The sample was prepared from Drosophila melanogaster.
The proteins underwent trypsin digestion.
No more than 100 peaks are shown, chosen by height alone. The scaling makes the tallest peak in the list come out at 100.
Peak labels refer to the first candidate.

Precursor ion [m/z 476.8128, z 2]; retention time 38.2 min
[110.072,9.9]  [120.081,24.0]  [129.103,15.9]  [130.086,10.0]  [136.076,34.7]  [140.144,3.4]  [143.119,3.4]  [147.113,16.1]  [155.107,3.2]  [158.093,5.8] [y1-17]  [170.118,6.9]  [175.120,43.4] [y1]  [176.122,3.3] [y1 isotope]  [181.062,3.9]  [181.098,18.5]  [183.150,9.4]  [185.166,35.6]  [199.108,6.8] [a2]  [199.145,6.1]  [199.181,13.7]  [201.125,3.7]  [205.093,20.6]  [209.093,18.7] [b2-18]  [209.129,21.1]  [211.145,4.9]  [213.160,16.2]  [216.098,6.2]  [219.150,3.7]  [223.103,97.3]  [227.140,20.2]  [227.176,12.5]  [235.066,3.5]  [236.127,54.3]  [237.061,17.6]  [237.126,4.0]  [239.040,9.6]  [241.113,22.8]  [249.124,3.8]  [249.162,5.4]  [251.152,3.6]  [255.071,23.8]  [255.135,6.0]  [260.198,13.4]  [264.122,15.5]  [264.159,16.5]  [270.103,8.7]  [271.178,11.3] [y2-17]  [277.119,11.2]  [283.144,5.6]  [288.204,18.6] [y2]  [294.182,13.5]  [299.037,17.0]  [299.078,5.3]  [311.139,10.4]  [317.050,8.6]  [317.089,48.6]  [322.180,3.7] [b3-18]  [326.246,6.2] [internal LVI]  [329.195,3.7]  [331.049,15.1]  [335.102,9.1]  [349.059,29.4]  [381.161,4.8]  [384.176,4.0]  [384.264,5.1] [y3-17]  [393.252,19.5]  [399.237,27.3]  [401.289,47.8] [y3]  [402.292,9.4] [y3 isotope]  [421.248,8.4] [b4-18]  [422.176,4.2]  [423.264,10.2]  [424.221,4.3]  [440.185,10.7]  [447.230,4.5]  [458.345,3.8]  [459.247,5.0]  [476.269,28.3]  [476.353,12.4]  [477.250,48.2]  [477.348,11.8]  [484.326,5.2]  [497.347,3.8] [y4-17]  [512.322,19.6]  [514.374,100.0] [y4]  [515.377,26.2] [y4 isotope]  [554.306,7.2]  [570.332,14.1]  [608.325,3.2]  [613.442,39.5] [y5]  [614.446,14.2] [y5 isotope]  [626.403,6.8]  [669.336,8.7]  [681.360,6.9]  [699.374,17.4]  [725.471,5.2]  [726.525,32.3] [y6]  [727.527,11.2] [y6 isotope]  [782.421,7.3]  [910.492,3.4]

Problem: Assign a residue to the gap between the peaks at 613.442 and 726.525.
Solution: The residue matching the gap of 113.083 is leucine or isoleucine (L/I), residue mass 113.084.

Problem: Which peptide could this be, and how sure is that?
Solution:
1. EPLVILIR [0.99]

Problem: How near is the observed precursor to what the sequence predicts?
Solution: A theoretical m/z of 476.8131 puts the error at -0.7 ppm.

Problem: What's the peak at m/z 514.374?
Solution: The ion observed at m/z 514.374 is y4. It represents the last 4 residues (ILIR), charge 1+.

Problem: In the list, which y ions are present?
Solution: y1, y2, y3, y4, y5 and y6.

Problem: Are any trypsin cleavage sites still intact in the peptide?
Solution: No missed sites.